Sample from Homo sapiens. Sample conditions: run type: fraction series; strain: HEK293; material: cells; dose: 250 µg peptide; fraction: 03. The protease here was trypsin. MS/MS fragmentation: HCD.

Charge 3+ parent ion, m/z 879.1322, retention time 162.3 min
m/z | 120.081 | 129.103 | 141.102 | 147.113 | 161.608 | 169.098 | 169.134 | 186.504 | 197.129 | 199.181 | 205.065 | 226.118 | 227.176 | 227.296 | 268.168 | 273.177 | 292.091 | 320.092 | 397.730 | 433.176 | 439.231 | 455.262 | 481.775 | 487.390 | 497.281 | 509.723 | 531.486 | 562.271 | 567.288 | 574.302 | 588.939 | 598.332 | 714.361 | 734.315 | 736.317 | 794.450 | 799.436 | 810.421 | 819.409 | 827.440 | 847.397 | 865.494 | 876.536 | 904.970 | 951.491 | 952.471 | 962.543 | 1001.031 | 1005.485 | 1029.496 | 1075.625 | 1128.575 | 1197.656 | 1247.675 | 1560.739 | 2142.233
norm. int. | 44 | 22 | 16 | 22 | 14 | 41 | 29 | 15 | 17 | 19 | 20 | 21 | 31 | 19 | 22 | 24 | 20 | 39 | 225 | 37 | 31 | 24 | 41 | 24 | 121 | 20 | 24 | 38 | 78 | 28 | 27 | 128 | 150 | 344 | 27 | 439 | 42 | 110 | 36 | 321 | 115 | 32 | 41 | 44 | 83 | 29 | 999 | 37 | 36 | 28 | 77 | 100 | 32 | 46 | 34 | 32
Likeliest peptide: PGVNAQFLPGFLM[+15.9949]GDLPAPVTPQPR - 99%
Calculated monoisotopic mass: 2634.3628 Da; Mass error: +4.5 ppm; Bond coverage: 12 of 24; From protein: Nucleoporin NUP35 (NUP35, Q8NFH5); Taxon: Homo sapiens; Residues the ladder does not order: P1-A5, P9-F11, L12-M13, G14-D15, P19-V20, P22-R25
Fragment ions:
* 120.081 = Imm-F
* 141.102 = internal PA-CO
* 169.098 = internal PA
* 169.134 = internal PV-CO
* 197.129 = internal PV
* 205.065 = internal M[+15.9949]G
* 226.118 = internal PQ
* 268.168 = internal LPG
* 320.092 = internal M[+15.9949]GD
* 397.730 = y7++
* 433.176 = internal LM[+15.9949]GD
* 439.231 = b5+
* 481.775 = y9++
* 497.281 = y4+
* 562.271 = internal PGFLM[+15.9949]
* 567.288 = b6+
* 598.332 = y5+
* 714.361 = b7+
* 794.450 = y7+
* 810.421 = b8-NH3+
* 827.440 = b8+
* 865.494 = y8+
* 904.970 = y17++
* 962.543 = y9+
* 1075.625 = y10+
* 1128.575 = b11+
* 1247.675 = y12+
* 1560.739 = b15+